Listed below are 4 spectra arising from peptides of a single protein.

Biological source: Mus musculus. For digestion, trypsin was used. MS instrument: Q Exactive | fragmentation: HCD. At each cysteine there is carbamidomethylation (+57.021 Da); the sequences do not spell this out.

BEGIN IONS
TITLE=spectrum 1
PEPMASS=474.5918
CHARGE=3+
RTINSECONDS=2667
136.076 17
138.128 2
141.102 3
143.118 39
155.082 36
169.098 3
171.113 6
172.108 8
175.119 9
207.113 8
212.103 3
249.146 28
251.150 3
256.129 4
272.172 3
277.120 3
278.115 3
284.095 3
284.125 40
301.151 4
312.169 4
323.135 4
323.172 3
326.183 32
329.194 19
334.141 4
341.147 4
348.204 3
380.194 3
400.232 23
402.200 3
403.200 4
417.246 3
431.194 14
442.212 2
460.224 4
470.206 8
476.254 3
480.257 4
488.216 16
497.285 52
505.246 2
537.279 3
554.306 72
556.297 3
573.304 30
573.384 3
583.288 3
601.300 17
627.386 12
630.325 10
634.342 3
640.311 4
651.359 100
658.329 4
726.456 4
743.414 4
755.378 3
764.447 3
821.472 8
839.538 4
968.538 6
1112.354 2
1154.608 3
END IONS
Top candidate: GLPGEFGLPGPAGPR
ID confidence: very strong, 99%
Labelled peaks: 175.119: y1, 272.172: y2, 329.194: y3, 400.232: y4, 497.285: y5, 249.146: y5++, 554.306: y6, 651.359: y7, 326.183: y7++, 764.447: y8, 821.472: y9, 968.538: y10, 1154.608: y12, 171.113: b2, 601.300: b6, 312.169: y3-NH3, 480.257: y5-NH3, 537.279: y6-NH3, 476.254: y10-NH3++, 583.288: b6-H2O, 640.311: b7-H2O, 143.118: a2, 573.304: a6, 141.102: int(PA-CO), 155.082: int(PG), 169.098: int(PA), 277.120: int(EF), 284.125: int(PGE), 323.172: int(PGPA), 334.141: int(GEF), 380.194: int(PGPAG), 431.194: int(PGEF), 488.216: int(PGEFG)

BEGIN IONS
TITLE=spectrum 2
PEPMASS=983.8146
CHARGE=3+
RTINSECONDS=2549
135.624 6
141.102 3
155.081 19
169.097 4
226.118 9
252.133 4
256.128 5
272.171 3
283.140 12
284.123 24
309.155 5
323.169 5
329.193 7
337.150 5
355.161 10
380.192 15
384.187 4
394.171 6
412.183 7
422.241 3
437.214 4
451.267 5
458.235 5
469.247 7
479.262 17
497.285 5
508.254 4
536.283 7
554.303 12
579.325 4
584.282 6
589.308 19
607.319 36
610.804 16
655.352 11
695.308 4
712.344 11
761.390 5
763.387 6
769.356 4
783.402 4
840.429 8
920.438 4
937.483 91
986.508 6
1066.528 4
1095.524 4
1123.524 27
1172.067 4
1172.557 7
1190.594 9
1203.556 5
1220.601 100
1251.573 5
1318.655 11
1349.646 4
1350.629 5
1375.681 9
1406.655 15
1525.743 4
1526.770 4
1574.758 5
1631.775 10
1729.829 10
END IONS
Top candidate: GPPGAVGAPGPQGFQGPAGEPGEPGQTGPAGPR
ID confidence: very strong, 99%
Labelled peaks: 272.171: y2, 329.193: y3, 497.285: y5, 554.303: y6, 655.352: y7, 783.402: y8, 840.429: y9, 937.483: y10, 469.247: y10++, 1066.528: y11, 1220.601: y13, 610.804: y13++, 1349.646: y14, 1406.655: y15, 1574.758: y17, 1631.775: y18, 1123.524: y24++, 1172.067: y25++, 155.081: b2, 252.133: b3, 309.155: b4, 380.192: b5, 479.262: b6, 536.283: b7, 607.319: b8, 761.390: b10, 986.508: b12, 1190.594: b14, 1318.655: b15, 1375.681: b16, 1729.829: b20, 589.308: b8-H2O, 1525.743: b18-H2O, 451.267: a6, 579.325: a8, 141.102: int(AP-CO), 169.097: int(AP), 226.118: int(PQ), 256.128: int(TGP), 283.140: int(GPQ), 284.123: int(GEP), 323.169: int(PPGA), 355.161: int(PAGE), 384.187: int(PGQT), 412.183: int(EPGQ), 422.241: int(PPGAV), 437.214: int(PGPQG), 584.282: int(PGPQGF)

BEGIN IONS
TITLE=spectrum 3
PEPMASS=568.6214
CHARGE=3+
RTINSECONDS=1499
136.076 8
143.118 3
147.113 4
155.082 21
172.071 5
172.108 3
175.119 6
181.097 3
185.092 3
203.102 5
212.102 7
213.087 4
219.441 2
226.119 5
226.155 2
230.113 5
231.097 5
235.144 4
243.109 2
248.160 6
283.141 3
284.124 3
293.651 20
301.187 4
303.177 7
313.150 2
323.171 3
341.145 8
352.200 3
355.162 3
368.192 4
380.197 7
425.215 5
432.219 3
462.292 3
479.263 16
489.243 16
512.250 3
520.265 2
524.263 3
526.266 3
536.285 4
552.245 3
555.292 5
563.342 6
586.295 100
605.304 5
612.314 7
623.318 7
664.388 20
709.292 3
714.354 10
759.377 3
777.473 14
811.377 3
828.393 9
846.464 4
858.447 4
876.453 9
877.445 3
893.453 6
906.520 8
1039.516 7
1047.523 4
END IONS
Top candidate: GPPGAVGSPGVNGAPGEAGR
ID confidence: very strong, 99%
Labelled peaks: 175.119: y1, 303.177: y3, 432.219: y4, 489.243: y5, 586.295: y6, 293.651: y6++, 714.354: y8, 828.393: y9, 155.082: b2, 380.197: b5, 479.263: b6, 536.285: b7, 623.318: b8, 876.453: b11, 1047.523: b13, 811.377: y9-NH3, 605.304: b8-H2O, 759.377: b10-H2O, 858.447: b11-H2O, 352.200: a5, 172.071: int(NG), 185.092: int(SP), 226.119: int(PGA), 243.109: int(NGA), 283.141: int(GAPG), 284.124: int(PGE), 323.171: int(PPGA), 355.162: int(APGE), 368.192: int(PGVN), 425.215: int(PGVNG)
Probable second peptide in the scan: GATEITTTITK/2 at m/z 568.32, with 147.113: y1, 230.113: b3, 248.160: y2, 462.292: y4, 563.342: y5, 664.388: y6, 777.473: y7, 906.520: y8

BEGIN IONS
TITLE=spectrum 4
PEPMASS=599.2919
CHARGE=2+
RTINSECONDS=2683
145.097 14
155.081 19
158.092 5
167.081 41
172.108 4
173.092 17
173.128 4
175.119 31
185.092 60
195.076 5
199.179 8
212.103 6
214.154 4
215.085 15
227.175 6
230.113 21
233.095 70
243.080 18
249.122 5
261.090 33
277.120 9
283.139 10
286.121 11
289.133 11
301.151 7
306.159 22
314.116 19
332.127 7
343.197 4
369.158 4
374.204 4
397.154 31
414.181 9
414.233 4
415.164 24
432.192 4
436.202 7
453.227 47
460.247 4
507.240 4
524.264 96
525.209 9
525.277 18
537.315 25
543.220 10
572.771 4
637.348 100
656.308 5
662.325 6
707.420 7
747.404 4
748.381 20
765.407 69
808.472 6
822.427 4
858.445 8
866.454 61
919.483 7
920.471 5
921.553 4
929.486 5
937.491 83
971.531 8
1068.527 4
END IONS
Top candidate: EMATQLAFMR
ID confidence: very strong, 99%
Labelled peaks: 175.119: y1, 306.159: y2, 453.227: y3, 524.264: y4, 637.348: y5, 765.407: y6, 866.454: y7, 937.491: y8, 1068.527: y9, 261.090: b2, 332.127: b3, 158.092: y1-NH3, 289.133: y2-NH3, 436.202: y3-NH3, 507.240: y4-NH3, 748.381: y6-NH3, 919.483: y8-H2O, 920.471: y8-NH3, 460.247: y8-H2O++, 243.080: b2-H2O, 314.116: b3-H2O, 415.164: b4-H2O, 543.220: b5-H2O, 656.308: b6-H2O, 233.095: a2, 145.097: int(AT-CO), 155.081: int(AT-H2O), 173.092: int(AT), 212.103: int(TQ-H2O), 230.113: int(TQ), 283.139: int(ATQ-H2O), 301.151: int(ATQ), 343.197: int(TQL), 414.233: int(ATQL), 432.192: int(MATQ)

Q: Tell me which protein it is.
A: Collagen alpha-2(I) chain (Col1a2, Q01149).

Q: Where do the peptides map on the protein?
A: GPPGAVGAPGPQGFQGPAGEPGEPGQTGPAGPR (106-138), GLPGEFGLPGPAGPR (580-594), GPPGAVGSPGVNGAPGEAGR (913-932), EMATQLAFMR (1255-1264).

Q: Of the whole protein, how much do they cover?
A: 6% coverage, from 78 of 1372 residues.